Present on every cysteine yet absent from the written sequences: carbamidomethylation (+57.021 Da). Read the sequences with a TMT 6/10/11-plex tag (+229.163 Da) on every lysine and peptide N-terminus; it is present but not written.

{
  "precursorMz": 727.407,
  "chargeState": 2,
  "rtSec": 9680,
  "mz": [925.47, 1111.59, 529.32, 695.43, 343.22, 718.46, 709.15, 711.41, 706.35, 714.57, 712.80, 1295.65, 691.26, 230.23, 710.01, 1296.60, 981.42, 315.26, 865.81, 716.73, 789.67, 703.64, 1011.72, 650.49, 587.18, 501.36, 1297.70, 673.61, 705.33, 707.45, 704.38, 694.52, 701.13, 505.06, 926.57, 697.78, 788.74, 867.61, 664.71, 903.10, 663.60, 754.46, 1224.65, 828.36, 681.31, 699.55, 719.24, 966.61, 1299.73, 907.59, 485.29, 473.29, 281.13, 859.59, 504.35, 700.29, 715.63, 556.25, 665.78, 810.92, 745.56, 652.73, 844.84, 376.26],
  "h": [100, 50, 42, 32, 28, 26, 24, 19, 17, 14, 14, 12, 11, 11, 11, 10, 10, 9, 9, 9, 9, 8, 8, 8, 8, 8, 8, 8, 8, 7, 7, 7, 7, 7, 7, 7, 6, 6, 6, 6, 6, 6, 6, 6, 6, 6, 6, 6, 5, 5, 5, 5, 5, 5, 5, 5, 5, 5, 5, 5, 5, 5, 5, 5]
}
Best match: LWPAGLGGPGGSR
Certainty: 99%
Monoisotopic mass: 1452.8040 Da | Share of listed intensity explained: 45% | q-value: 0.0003 | Neutral mass: 1452.799 Da | Residues whose order the peaks leave open: A4-G5, G10-R13
Ion assignments:
315.26	a(1)
343.22	b(1)
376.26	y(4)
473.29	y(5)
501.36	a(2)
529.32	b(2)
556.25	y(12)^2+
587.18	y(7)
700.29	y(8)
718.46	precursor-18^2+
754.46	b(5)
828.36	y(10)
867.61	b(6)
925.47	y(11)
926.57	y(11) isotope
981.42	b(8)
1111.59	y(12)

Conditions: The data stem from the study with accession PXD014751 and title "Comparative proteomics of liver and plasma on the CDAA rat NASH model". The analysed material came from Rattus norvegicus. Recorded for this sample: strain: Han Wistar (RjHan:WI); time: 12 weeks on diet; diet: CDAA and CSAA animals mixed in one TMT plex. Proteolysis was carried out with trypsin. Data were collected with CID fragmentation on Orbitrap Fusion Lumos. Fragment m/z values are accurate only to about 0.5.